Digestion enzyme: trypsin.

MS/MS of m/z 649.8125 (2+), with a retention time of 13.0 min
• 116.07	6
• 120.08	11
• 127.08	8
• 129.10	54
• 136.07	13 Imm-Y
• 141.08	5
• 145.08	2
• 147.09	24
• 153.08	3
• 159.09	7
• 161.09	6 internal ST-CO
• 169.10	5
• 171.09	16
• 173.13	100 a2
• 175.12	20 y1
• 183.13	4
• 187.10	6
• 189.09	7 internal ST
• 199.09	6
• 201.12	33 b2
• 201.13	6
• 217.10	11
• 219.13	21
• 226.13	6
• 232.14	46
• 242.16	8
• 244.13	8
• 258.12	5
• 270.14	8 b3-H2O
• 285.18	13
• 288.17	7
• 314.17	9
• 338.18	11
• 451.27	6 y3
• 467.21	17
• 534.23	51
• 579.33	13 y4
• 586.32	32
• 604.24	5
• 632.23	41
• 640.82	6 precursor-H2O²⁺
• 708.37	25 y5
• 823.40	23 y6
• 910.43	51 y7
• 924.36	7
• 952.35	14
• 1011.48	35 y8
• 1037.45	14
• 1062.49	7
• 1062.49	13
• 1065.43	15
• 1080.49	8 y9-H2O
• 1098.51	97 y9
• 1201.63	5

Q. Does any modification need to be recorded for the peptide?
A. No, nothing to report.

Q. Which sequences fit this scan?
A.
1. SLSTSDEQLYR	almost certain, 99%

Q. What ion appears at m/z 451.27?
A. Peak m/z 451.27 -> y3: the last 3 residues (LYR), charge 1+.

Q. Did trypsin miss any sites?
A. The peptide contains none.

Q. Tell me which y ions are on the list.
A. y1, y3, y4, y5, y6, y7, y8 and y9.

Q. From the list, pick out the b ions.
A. b2.